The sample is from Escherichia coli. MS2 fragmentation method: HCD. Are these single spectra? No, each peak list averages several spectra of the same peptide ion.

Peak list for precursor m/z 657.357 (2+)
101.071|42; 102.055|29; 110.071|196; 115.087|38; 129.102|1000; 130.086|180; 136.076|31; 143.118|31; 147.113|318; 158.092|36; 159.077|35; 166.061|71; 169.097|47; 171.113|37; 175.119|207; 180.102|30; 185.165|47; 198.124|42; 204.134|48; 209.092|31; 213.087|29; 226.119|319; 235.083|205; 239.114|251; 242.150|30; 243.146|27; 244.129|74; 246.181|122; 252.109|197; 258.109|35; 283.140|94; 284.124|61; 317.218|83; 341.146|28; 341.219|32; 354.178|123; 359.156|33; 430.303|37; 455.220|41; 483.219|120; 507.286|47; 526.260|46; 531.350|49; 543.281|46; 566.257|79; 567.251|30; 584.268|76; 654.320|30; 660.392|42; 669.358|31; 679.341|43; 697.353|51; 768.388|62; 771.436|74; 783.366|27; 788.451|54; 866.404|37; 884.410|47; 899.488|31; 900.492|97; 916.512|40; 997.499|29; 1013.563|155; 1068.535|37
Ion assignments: {"y1-H2O": 129.102, "y1": 147.113, "y1-NH3": 130.086, "y9": 1013.563, "int. PQQ": 354.178, "y2": 246.181, "int. PQQE": 483.219, "b3-H2O": 283.140, "y3": 317.218, "int. PQQET": 584.268, "b3-NH3": 284.124, "y7": 788.451, "int. PQQETL": 697.353, "y5": 531.350, "b8": 884.410, "y9++": 507.286, "b5": 526.260, "imm Q": 101.071, "y6": 660.392, "y8": 916.512, "b10": 1068.535, "y4": 430.303, "b8-H2O": 866.404, "int. QET": 359.156, "y8-NH3": 899.488, "b6": 654.320, "b9": 997.499, "imm E": 102.055, "int. QET-H2O": 341.146, "b7": 783.366}
Top hit: GDKPQQETLAVK
Confidence: secure, 99%
Monoisotopic mass: 1312.6987 Da; Matched intensity: 54%